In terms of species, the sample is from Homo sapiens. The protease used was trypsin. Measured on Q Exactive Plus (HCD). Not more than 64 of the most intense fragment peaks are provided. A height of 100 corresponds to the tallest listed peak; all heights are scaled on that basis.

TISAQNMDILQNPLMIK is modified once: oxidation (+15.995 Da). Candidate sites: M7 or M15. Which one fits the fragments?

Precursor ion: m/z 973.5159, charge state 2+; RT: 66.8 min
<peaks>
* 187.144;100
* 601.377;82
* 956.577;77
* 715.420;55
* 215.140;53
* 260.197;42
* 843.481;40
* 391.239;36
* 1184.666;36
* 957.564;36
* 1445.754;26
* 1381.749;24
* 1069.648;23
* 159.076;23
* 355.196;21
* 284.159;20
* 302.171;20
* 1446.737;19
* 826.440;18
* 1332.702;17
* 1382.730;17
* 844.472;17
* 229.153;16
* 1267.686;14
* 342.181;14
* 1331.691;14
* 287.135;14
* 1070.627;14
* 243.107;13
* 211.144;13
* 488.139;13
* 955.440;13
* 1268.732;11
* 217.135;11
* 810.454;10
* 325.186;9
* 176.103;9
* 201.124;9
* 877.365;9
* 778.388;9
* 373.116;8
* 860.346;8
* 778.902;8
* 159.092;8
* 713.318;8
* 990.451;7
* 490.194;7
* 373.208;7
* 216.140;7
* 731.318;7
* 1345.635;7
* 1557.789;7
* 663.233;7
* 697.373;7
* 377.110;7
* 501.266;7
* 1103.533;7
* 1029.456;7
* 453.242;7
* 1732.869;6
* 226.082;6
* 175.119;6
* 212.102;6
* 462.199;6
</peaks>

M7, not M15, is consistent with y5 at 601.377, y6 at 715.420 and y8 at 956.577. site: M7 | peptide: TISAQNM[Oxidation]DILQNPLMIK.

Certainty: 90%
Fragment assignments: 159.076 [internal SA], 187.144 [a2], 201.124 [internal IS], 211.144 [internal PL], 212.102 [internal NP], 215.140 [b2], 243.107 [internal QN], 260.197 [y2], 284.159 [b3-18], 287.135 [internal SAQ], 302.171 [b3], 325.186 [internal NPL], 355.196 [b4-18], 373.208 [b4], 377.110 [internal NM[Oxidation]D], 391.239 [y3], 453.242 [internal LQNP], 490.194 [internal NM[Oxidation]DI], 501.266 [b5], 601.377 [y5], 715.420 [y6], 778.388 [y13-18^2], 778.902 [y13-17^2], 826.440 [y7-17], 843.481 [y7], 860.346 [b8-17], 877.365 [b8], 956.577 [y8], 990.451 [b9], 1069.648 [y9], 1103.533 [b10], 1184.666 [y10], 1331.691 [y11], 1332.702 [y11 13C], 1345.635 [b12], 1381.749 [y12-64], 1445.754 [y12]